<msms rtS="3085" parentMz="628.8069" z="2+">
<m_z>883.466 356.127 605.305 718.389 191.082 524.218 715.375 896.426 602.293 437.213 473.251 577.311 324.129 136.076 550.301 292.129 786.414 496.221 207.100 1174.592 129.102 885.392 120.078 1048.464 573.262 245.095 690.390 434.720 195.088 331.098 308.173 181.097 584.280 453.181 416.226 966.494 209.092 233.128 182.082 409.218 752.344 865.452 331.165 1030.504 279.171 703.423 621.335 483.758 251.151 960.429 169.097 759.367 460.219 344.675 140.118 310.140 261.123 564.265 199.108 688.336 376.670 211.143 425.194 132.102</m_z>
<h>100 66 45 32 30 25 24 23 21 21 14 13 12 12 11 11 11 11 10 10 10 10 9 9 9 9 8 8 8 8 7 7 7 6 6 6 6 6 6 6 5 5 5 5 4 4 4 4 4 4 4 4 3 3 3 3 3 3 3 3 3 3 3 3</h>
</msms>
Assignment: EPM(ox)PALEGHIF [0.99]
Modified residues: oxidation on M3 | Chemical formula: C57H85N13O17S | Precursor error: +6.8 ppm | Intensity explained: 58% | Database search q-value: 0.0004 | Protein: Xylulose kinase (XYLB, O75191) | Location: 311-321 | Species: Homo sapiens | Measured neutral mass: 1255.599 Da
Fragment assignments: 120.08 imm F, 169.10 internal-PA, 195.09 internal-GH, 199.11 a2, 209.09 b2-H2O, 245.10 internal-PM(ox), 251.15 internal-HI, 279.17 y2, 308.17 internal-GHI, 310.14 b3-CH4SO, 324.13 internal-EGH, 356.13 b3-H2O, 416.23 y3, 437.21 internal-LEGH, 453.18 b4-H2O, 473.25 y4, 524.22 b5-H2O, 584.28 y5-H2O, 602.29 y5, 605.31 internal-PALEGH, 715.38 y6, 786.41 y7, 865.45 y8-H2O, 883.47 y8, 960.43 b9-H2O, 1030.50 y9

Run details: Derived from Homo sapiens. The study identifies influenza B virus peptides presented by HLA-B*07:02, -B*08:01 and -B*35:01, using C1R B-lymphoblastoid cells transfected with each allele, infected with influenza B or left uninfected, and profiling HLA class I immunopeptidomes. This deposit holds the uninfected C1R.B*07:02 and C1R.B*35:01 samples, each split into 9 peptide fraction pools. Sample conditions: strain: C1R.B*35:01; material: B-lymphoblastoid cells; genotype: transfected with HLA-B*35:01; treatment: uninfected; extract: HLA class I peptides immunopurified with W6/32 antibody; fraction: pool 9. Undigested sample; no protease applied. Spectra were acquired on Q Exactive.